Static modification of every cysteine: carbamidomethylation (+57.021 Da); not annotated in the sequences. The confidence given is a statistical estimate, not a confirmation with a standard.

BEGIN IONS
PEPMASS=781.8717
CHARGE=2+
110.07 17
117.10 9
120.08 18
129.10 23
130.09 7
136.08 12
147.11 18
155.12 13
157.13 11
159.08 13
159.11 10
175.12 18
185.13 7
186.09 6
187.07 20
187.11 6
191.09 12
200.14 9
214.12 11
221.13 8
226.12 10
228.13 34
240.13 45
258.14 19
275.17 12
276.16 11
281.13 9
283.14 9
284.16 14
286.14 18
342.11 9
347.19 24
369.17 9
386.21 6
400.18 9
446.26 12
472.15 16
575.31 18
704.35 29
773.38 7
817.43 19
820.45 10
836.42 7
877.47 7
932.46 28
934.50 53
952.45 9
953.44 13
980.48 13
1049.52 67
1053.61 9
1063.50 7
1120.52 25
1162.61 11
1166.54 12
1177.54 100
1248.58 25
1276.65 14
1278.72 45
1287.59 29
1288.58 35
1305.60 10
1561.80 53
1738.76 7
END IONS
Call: ASVQGGMDIEEVAEK
Est. probability: 0.99
Chemical formula: C64H107N17O26S
Calculated monoisotopic mass: 1561.7294 Da
Explained intensity: 41%
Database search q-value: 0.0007
Protein match: Succinate--CoA ligase [ADP-forming] subunit beta (sucC, A0ABY3Z1Y8)
Protein positions: 118-132
Protein's organism: Streptomyces rimosus
Measured neutral mass: 1561.729 Da
Specificity: one end was not made by the enzyme
Fragment ions: 147.11 -> y1+, 276.16 -> y2+, 347.19 -> y3+, 446.26 -> y4+, 575.31 -> y5+, 704.35 -> y6+, 817.43 -> y7+, 932.46 -> y8+, 1063.50 -> y9+, 1120.52 -> y10+, 1177.54 -> y11+, 1305.60 -> y12+, 159.08 -> b2+, 258.14 -> b3+, 386.21 -> b4+, 1287.59 -> b13+, 129.10 -> y1-H2O+, 130.09 -> y1-NH3+, 1288.58 -> y12-NH3+, 240.13 -> b3-H2O+

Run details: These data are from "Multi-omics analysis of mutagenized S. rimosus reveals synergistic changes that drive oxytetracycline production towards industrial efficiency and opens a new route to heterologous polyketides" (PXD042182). Source organism: Streptomyces rimosus subsp. rimosus. Sample details: material: cells. Proteins were cut into peptides with trypsin. The experiment used Q Exactive HF as its mass spectrometer. Fragment peaks have been charge-reduced to 1+ wherever their charge could be determined.